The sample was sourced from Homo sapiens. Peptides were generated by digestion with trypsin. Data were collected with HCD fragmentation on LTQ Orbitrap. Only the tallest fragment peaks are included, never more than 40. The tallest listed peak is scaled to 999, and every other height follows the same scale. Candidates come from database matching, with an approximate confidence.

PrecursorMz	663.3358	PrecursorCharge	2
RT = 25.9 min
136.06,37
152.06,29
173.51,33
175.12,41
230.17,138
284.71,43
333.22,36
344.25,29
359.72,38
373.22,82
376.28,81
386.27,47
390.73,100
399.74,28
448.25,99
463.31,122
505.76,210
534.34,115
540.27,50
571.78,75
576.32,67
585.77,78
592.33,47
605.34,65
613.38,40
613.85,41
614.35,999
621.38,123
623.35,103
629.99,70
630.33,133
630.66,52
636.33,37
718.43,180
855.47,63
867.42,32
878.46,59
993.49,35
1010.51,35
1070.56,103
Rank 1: (+229.16)-ASSTPLS(+79.97)PTR
Estimated confidence: low, 40%
Other possibilities: none close
Fragment assignments: y1 at 175.12, y3 at 373.22, b4 at 576.32, b7-H3PO4 at 855.47, parent-H3PO4²⁺ at 614.35, whole tag at 230.17